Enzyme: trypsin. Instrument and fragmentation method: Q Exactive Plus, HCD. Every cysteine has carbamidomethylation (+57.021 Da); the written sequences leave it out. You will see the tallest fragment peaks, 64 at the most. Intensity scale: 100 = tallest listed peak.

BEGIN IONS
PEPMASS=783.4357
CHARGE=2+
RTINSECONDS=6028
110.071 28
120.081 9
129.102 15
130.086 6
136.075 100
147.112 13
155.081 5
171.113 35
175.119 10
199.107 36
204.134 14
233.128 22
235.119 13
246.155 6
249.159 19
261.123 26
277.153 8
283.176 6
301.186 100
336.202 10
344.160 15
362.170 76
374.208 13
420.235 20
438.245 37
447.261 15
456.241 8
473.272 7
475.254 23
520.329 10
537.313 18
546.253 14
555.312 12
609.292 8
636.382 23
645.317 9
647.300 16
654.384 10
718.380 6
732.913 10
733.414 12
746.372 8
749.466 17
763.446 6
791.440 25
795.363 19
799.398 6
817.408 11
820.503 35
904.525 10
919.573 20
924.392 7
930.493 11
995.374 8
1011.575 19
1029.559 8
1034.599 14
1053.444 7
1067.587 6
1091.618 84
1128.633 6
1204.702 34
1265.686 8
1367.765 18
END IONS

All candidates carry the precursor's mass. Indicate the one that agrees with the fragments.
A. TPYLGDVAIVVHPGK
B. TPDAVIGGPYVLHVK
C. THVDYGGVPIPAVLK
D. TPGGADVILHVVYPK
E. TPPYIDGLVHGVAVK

Choose A, TPYLGDVAIVVHPGK. b and y ions matched: 24 for A, 4 for B, 2 for C, 4 for D and 4 for E.

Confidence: confident, 99%
Peak identities:
* 147.11 = y1 +K
* 204.13 = y2 +G
* 301.19 = y3 +P
* 438.25 = y4 +H
* 537.31 = y5 +V
* 636.38 = y6 +V
* 749.47 = y7 +I
* 820.50 = y8 +A
* 919.57 = y9 +V
* 1034.60 = y10 +D
* 1091.62 = y11 +G
* 1204.70 = y12 +L
* 1367.77 = y13 +Y
* 732.91 = y14^2+ +P
* 199.11 = b2 +TP
* 362.17 = b3 +Y
* 475.25 = b4 +L
* 647.30 = b6 +GD
* 746.37 = b7 +V
* 817.41 = b8 +A
* 930.49 = b9 +I
* 1029.56 = b10 +V
* 1128.63 = b11 +V
* 1265.69 = b12 +H
* 129.10 = y1-H2O
* 130.09 = y1-NH3
* 283.18 = y3-H2O
* 420.24 = y4-H2O
* 344.16 = b3-H2O
* 799.40 = b8-H2O
* 171.11 = a2
* 447.26 = a4
* 718.38 = a7
* 155.08 = internal PG
* 233.13 = internal PY-CO
* 235.12 = internal HP
* 249.16 = internal YL-CO
* 261.12 = internal PY
* 277.15 = internal YL
* 336.20 = internal VVH
* 374.21 = internal PYL
* 546.25 = internal PYLGD
* 110.07 = H immonium
* 136.08 = Y immonium
* 733.41 = y14^2+ isotope